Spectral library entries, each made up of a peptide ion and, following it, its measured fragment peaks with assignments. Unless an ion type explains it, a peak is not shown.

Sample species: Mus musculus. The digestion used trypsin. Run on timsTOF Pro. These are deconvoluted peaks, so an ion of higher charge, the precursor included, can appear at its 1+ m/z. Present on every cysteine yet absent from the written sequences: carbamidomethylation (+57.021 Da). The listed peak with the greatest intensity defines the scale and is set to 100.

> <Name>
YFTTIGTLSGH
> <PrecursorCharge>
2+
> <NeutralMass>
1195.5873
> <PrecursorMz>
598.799
Product m/z rel. int.   Annotation
1196.597    100         precursor
886.459     79          y9
571.282     57          y6
785.409     40          y8
684.367     36          y7
283.144     25          a2
311.139     16          b2
608.307     11          b5-H2O
1033.524    11          y10
495.222     9           b4-H2O
514.264     8           y5
413.209     7           y4
412.186     6           b3
868.444     4           y9-H2O
434.730     4           y9-H2O++
513.229     4           b4
666.344     3           y7-H2O
394.181     3           b3-H2O
300.128     3           y3
ID confidence: near certain, 99%

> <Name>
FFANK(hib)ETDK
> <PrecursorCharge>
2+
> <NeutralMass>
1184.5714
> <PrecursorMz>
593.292
Product m/z rel. int.   Annotation
1185.582    100         precursor
891.441     43          y7
1038.511    10          y8
820.403     8           y6
267.149     5           a2
295.143     4           b2
706.360     4           y5
823.388     2           b6
492.232     2           y4
366.181     1           b3
874.421     1           y7-NH3
446.221     1           y7++
ID confidence: very likely, 90%

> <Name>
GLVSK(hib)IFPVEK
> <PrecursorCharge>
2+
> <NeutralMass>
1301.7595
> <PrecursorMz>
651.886
Product m/z rel. int.   Annotation
1033.592    100         y8
1302.764    94          precursor
619.345     71          y5
732.427     65          y6
1132.662    55          y9
472.275     45          y4
831.495     27          b7
571.342     23          b5
684.426     22          b6
946.558     22          y7
454.264     7           y4-H2O
415.257     6           internal SK(hib)I
803.505     6           a7
1245.740    5           y10
339.201     5           b4-H2O
666.420     4           b6-H2O
1114.644    3           y9-H2O
357.214     3           b4
1015.578    3           y8-H2O
601.340     2           y5-H2O
813.484     2           b7-H2O
ID confidence: very likely, 90%

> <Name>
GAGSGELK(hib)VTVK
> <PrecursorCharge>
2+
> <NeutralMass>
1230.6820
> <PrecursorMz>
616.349
Product m/z rel. int.   Annotation
1231.690    100         precursor
773.515     26          y6
1046.610    19          y9
660.430     16          y5
552.322     15          y10++
960.585     12          y8 isotope
959.581     12          y8
1103.627    8           y10
885.476     6           b9
274.105     6           internal SGE
347.227     4           y3
459.182     4           b6
387.189     3           internal SGEL
554.259     3           b7-H2O
587.842     3           y11++
273.123     3           b4
786.406     3           b8
867.447     3           b9-H2O
1085.587    3           b11
1086.620    3           y10-NH3
857.478     2           a9
902.540     2           y7
768.397     2           b8-H2O
446.303     2           y4
441.174     2           b6-H2O
ID confidence: very likely, 90%

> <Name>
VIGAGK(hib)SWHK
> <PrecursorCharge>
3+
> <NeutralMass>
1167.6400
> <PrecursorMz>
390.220
Product m/z rel. int.   Annotation
956.492     100         y8
828.434     44          y6
1069.574    43          y9
557.282     18          y4
899.472     15          y7
470.249     6           y3
469.742     4           y8-H2O++
771.414     3           y5
810.422     2           y6-H2O
539.273     1           y4-H2O
ID confidence: very likely, 90%